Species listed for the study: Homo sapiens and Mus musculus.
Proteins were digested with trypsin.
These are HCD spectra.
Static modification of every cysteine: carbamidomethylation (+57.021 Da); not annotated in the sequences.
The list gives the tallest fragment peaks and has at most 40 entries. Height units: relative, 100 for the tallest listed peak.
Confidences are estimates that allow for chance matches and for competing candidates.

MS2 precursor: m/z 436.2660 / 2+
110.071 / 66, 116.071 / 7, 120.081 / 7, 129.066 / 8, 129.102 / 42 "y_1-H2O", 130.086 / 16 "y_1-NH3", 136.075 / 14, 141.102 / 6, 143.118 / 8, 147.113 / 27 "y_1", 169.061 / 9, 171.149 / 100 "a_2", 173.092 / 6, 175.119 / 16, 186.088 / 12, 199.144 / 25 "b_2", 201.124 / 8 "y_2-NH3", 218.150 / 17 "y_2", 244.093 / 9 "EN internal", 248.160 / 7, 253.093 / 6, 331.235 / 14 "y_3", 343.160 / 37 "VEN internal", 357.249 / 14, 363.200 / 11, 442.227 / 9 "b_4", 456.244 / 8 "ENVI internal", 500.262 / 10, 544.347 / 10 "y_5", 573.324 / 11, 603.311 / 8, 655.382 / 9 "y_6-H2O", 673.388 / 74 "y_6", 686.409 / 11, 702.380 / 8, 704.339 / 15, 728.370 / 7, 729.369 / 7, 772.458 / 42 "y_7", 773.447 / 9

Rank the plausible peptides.
  VVENVIAK (prob. 99%)